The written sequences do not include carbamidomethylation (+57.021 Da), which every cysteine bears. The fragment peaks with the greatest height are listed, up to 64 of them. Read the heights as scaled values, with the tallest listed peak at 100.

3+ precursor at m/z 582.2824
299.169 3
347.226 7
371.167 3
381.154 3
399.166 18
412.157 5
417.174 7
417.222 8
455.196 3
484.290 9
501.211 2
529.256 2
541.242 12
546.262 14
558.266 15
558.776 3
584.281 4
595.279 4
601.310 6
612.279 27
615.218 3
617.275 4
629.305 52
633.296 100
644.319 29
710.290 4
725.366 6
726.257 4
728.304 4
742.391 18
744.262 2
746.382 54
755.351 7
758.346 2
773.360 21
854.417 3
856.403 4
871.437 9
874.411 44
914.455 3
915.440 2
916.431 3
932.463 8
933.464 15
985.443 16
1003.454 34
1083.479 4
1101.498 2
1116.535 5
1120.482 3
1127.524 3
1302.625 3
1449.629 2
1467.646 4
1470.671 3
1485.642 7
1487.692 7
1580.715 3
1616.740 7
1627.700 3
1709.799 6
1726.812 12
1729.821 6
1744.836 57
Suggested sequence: KEWNALETECHSLK - 99%
Elemental formula: C75H117N21O25S; Monoisotopic mass: 1743.8250 Da; Bond coverage: 11 of 13; Order not fixed by the main ion series: W3-N4, L13-K14
Ion assignments:
* 299.169 = internal NAL
* 347.226 = y3
* 484.290 = y4
* 501.211 = internal EWNA
* 541.242 = b4-NH3
* 558.266 = b4
* 558.776 = y9 2+
* 601.310 = a5
* 612.279 = b5-NH3
* 629.305 = b5
* 644.319 = y5
* 725.366 = b6-NH3
* 742.391 = b6
* 755.351 = y6-H2O
* 773.360 = y6
* 856.403 = y7-H2O
* 871.437 = b7
* 874.411 = y7
* 985.443 = y8-H2O
* 1003.454 = y8
* 1116.535 = y9
* 1467.646 = b12-H2O
* 1470.671 = y12-NH3
* 1485.642 = b12
* 1487.692 = y12
* 1580.715 = b13-H2O
* 1616.740 = y13
* 1744.836 = prec

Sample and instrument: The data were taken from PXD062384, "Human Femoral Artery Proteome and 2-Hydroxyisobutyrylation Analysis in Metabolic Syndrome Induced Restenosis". Sampled organism(s): Homo sapiens. Protein digestion was performed with trypsin. Run on timsTOF Pro. Fragments with a clear isotope pattern were recalculated as singly charged ions.